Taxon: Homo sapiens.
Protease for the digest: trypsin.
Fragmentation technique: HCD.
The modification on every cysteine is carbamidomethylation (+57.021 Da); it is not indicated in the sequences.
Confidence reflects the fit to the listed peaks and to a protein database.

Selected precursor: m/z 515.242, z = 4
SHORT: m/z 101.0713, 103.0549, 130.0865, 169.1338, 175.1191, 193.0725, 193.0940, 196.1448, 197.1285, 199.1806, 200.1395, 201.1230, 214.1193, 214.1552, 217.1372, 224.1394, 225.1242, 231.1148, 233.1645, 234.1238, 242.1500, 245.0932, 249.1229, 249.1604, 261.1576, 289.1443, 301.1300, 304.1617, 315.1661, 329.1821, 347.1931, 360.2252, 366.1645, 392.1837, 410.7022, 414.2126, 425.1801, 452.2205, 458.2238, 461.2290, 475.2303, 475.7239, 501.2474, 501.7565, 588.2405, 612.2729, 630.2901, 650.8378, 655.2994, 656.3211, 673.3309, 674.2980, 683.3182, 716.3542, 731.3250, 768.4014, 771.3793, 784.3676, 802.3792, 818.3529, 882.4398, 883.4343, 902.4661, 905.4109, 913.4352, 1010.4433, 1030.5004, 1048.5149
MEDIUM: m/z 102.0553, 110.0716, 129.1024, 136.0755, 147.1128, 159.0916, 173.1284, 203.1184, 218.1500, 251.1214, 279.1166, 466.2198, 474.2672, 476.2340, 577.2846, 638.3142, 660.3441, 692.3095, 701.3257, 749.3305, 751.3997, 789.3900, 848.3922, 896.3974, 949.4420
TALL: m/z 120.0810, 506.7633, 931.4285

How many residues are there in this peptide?
The peptide has 18 residues.

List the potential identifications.
  LYHSEAFTVNFGDTEEAK	0.99

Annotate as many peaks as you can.
102.0553 is immonium E | 110.0716 is immonium H | 120.0810 is immonium F | 129.1024 is y1-H2O | 130.0865 is y1-NH3 | 136.0755 is immonium Y | 147.1128 is y1 | 200.1395 is y2-H2O | 201.1230 is y2-NH3 | 214.1193 is VN internal | 218.1500 is y2 | 231.1148 is FT-H2O internal | 249.1229 is FT internal | 249.1604 is a2 | 289.1443 is y5++ | 301.1300 is YH internal | 315.1661 is TVN internal | 329.1821 is y3-H2O | 347.1931 is y3 | 366.1645 is y7-H2O++ | 414.2126 is b3 | 425.1801 is HSEA internal | 458.2238 is y4-H2O | 466.2198 is b8-H2O++ | 475.2303 is b8++ | 476.2340 is y4 | 501.2474 is b4 | 577.2846 is y5 | 612.2729 is b5-H2O | 630.2901 is b5 | 673.3309 is a6 | 674.2980 is y6-H2O | 683.3182 is b6-H2O | 692.3095 is y6 | 701.3257 is b6 | 731.3250 is y7-H2O | 749.3305 is y7 | 848.3922 is b7 | 896.3974 is y8 | 931.4285 is b8-H2O | 949.4420 is b8 | 1010.4433 is y9 | 1030.5004 is b9-H2O | 1048.5149 is b9